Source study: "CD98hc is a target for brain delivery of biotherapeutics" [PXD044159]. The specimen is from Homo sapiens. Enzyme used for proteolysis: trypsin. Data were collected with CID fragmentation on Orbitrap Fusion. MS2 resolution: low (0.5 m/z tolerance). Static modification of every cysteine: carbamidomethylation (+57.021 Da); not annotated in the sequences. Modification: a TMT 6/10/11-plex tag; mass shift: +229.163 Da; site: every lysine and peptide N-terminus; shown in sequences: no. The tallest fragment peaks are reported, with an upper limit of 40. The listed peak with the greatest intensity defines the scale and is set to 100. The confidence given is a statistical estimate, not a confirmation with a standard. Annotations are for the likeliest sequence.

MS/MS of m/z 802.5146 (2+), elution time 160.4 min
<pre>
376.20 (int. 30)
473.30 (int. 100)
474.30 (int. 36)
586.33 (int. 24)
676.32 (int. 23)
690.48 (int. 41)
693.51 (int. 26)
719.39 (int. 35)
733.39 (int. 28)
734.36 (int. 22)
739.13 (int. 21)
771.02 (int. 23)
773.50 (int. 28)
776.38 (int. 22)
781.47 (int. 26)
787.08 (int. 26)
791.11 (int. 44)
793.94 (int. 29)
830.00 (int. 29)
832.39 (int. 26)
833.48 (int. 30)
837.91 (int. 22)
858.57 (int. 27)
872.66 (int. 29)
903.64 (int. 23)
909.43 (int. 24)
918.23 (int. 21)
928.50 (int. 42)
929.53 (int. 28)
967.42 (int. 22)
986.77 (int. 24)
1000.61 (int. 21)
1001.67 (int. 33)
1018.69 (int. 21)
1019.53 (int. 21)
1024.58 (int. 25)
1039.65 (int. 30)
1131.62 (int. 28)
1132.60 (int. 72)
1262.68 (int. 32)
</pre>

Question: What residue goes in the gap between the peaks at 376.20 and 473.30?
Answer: The spacing of 97.10 matches proline (P), whose residue mass is 97.05.

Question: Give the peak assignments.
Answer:
m/z 376.20: y1
m/z 473.30: y2
m/z 586.33: y3
m/z 928.50: y7
m/z 676.32: b4
m/z 733.39: b5
m/z 832.39: b6
m/z 1018.69: b8
m/z 1131.62: b9
m/z 1000.61: b8-H2O
m/z 474.30: y2 13C
m/z 929.53: y7 13C

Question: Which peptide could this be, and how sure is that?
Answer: IFSVGVSVLPK, confident

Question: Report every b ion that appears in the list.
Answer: b4, b5, b6, b8 and b9.

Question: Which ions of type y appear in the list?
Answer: y1, y2, y3 and y7.

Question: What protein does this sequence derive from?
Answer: Protein KHNYN (KHNYN, O15037), residues 34 to 44.

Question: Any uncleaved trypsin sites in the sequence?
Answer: Zero missed sites.